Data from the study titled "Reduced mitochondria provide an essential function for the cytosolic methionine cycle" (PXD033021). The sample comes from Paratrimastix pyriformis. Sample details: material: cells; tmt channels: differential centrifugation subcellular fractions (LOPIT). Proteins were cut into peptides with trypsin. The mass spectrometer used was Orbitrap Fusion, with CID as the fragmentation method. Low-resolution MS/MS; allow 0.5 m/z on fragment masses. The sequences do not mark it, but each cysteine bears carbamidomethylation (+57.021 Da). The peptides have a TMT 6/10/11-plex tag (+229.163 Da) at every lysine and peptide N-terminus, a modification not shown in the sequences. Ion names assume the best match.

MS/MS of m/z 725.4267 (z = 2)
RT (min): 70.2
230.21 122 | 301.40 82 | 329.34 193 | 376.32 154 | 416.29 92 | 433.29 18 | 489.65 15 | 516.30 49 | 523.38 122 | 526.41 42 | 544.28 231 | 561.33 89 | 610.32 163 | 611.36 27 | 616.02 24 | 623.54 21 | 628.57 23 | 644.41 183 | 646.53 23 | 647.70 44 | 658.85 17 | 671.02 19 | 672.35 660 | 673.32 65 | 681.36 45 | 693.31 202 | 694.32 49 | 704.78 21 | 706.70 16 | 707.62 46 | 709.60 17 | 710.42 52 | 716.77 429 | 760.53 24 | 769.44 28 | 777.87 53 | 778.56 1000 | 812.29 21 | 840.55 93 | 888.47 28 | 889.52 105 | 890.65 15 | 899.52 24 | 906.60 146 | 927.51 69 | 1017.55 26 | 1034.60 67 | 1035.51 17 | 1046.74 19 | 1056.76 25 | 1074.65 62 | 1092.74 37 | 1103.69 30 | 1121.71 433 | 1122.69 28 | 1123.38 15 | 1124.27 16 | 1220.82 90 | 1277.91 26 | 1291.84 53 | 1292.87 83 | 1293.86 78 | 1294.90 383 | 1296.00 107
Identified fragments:
  376.32 y1
  523.38 y2
  610.32 y3
  681.36 y4
  778.56 y5
  906.60 y6
  1034.60 y7
  1121.71 y8
  561.33 y8++
  329.34 b1
  416.29 b2
  544.28 b3
  672.35 b4
  769.44 b5
  840.55 b6
  927.51 b7
  1074.65 b8
  760.53 y5-H2O
  888.47 y6-H2O
  889.52 y6-NH3
  1017.55 y7-NH3
  1103.69 y8-H2O
  526.41 b3-H2O
  301.40 a1
  516.30 a3
  644.41 a4
  899.52 a7
  716.77 parent-H2O++
  611.36 y3 isotope
  673.32 b4 isotope
  890.65 y6-NH3 isotope
  1035.51 y7 isotope
  1122.69 y8 isotope
Possible sequences:
  VSQQPASFK [99%]
Formula: C60[13C]8H110N14[15N]2O18; Calculated mass: 1448.8393 Da; Matched intensity: 74%; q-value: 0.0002; Observed mass: 1448.839 Da; Residues whose order the peaks leave open: none